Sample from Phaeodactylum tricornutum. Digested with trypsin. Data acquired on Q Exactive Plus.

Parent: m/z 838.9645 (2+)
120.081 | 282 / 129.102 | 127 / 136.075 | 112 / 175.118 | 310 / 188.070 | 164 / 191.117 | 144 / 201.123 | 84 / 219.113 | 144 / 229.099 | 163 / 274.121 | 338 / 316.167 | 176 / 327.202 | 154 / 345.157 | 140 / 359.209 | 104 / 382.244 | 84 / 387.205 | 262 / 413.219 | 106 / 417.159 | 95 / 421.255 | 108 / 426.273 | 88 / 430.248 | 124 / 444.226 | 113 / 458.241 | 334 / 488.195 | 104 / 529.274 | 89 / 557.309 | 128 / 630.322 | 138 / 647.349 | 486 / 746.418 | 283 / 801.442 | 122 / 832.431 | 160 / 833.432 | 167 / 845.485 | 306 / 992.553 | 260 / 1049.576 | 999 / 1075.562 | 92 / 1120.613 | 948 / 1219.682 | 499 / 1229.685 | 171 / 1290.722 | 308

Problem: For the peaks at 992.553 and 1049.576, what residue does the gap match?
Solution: A difference of 57.023 is observed; it matches glycine (G), residue mass 57.021.

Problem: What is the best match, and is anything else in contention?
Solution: AAMLAVAGFVVPEFVR (99%)

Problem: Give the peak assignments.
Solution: 175.118: y1 | 421.255: y3 | 647.349: y5 | 746.418: y6 | 845.485: y7 | 992.553: y8 | 1049.576: y9 | 1120.613: y10 | 1219.682: y11 | 1290.722: y12 | 274.121: b3 | 387.205: b4 | 458.241: b5 | 557.309: b6 | 832.431: b9 | 630.322: y5-17 | 359.209: a4 | 430.248: a5 | 316.167: int(AML) | 120.081: imm. F | 833.432: b9+i